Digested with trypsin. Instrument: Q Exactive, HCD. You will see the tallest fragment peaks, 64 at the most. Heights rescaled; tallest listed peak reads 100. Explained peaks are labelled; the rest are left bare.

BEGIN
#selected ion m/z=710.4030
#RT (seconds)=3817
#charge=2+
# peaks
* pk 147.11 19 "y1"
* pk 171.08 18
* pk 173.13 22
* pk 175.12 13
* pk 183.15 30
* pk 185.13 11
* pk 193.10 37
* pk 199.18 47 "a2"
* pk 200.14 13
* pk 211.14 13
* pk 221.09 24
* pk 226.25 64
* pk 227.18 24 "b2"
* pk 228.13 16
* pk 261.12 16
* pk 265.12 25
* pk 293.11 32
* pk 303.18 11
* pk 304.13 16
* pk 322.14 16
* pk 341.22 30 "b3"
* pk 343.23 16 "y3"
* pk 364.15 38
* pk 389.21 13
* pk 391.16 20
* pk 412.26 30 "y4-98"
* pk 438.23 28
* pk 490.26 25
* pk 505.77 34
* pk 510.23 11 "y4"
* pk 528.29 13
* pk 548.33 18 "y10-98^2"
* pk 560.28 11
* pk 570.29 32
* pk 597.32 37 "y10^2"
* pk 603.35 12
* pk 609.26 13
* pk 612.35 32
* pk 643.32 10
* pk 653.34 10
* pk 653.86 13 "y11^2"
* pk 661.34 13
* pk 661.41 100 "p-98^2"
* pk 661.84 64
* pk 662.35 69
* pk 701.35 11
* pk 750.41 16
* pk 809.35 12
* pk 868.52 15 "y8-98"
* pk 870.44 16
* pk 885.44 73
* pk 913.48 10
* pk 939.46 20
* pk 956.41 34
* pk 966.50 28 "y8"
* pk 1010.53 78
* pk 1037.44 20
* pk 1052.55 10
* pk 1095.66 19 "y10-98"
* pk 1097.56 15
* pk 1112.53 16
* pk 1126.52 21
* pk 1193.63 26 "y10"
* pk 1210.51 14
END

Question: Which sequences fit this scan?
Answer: IINLTQVKS[Phospho]PVK (confident)

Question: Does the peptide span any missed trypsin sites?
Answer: 1 skipped, after K8.

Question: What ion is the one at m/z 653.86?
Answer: The m/z 653.86 peak is y11^2, meaning the last 11 residues (INLTQVKSPVK), charge 2+.

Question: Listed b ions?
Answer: b2 and b3.